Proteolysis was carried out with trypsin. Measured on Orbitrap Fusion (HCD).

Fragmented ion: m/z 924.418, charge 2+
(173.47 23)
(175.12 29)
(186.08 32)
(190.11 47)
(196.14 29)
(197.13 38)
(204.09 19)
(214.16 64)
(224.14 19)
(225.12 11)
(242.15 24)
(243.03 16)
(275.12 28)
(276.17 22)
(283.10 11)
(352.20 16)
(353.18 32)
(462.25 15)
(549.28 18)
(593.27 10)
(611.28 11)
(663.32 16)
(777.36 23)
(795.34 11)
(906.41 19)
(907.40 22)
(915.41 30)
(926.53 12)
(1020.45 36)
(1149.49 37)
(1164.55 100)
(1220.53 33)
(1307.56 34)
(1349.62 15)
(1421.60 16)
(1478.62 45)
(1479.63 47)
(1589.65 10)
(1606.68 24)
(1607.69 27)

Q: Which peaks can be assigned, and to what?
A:
y1: 175.12
y2: 276.17
y3: 462.25
y4: 549.28
y5: 663.32
y6: 777.36
y7: 906.41
y8: 1020.45
y9: 1149.49
y10: 1220.53
y11: 1307.56
y12: 1421.60
y13: 1478.62
y14: 1606.68
b2: 242.15
y14-NH3: 1589.65
b2-H2O: 224.14
b2-NH3: 225.12
b3-H2O: 352.20
b3-NH3: 353.18
b6-NH3: 611.28
a2: 214.16
parent-H2O++: 915.41
y13 isotope: 1479.63
y14 isotope: 1607.69

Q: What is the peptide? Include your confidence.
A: QIQGNSAENENNSWTR
Match probability: 99%

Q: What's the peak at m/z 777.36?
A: You are looking at y6 at m/z 777.36, which corresponds to the last 6 residues (NNSWTR), charge 1+.

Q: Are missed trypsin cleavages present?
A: There are none.

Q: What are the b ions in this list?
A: b2.

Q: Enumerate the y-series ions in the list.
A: y1, y2, y3, y4, y5, y6, y7, y8, y9, y10, y11, y12, y13 and y14.